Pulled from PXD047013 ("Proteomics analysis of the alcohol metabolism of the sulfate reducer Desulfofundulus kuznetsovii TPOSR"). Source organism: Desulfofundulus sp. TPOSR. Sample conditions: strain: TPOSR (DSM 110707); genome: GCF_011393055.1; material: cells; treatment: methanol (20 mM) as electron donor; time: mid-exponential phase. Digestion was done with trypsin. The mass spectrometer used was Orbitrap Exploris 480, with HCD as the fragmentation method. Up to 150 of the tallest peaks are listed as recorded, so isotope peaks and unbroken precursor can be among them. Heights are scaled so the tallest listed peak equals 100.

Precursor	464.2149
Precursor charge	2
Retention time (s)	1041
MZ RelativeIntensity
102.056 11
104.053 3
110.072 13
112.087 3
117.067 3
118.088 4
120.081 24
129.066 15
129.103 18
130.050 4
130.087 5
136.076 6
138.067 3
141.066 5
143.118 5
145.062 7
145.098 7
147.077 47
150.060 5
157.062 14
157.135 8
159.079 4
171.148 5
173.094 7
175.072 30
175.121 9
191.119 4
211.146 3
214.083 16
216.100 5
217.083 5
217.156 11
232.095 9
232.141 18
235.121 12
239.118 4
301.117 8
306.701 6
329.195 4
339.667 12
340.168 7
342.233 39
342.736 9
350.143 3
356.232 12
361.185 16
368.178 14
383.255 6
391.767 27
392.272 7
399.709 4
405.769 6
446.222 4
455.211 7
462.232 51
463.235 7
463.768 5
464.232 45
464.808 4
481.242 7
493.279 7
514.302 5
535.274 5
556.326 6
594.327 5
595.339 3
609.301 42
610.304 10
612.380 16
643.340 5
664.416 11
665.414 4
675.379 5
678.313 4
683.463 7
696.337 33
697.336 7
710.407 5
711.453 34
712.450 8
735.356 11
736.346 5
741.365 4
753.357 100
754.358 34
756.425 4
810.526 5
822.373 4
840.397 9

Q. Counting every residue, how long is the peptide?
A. Residue count: 9.

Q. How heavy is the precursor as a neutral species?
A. The m/z less the proton mass (1.00728), all multiplied by 2, is 926.415 Da.

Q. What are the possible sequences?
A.
1. SSGSFTEGR (99%)

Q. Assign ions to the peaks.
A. 753.36: y7, 462.23: y4, 147.08: a2, 609.30: y5, 754.36: y7 iso1, 696.34: y6, 175.07: b2, 120.08: immonium F, 232.14: y2, 214.08: b3-H2O, 361.19: y3, 157.06: b2-H2O, 368.18: y7-H2O^2, 339.67: y6-H2O^2, 735.36: y7-H2O, 102.06: immonium E, 610.30: y5 iso1, 840.40: y8, 232.10: b3, 175.12: y1, 301.12: b4-H2O, 463.24: y4 iso1, 697.34: y6 iso1, 340.17: y6-H2O^2 iso1, 455.21: precursor-H2O^2, 145.06: SG internal, 822.37: y8-H2O, 678.31: y6-H2O, 117.07: SG-CO internal, 112.09: immonium R-NH3

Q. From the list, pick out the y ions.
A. y1, y2, y3, y4, y5, y6, y7 and y8.

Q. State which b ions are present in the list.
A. b2 and b3.

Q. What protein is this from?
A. Adenylyl-sulfate reductase subunit alpha (aprA, A0A6N7ITY8, Desulfofundulus thermobenzoicus), residues 437 to 445; the same sequence is also encoded elsewhere (other genes: 1).

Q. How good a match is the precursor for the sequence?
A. The m/z calculates to 464.2120, so the error is +6.3 ppm.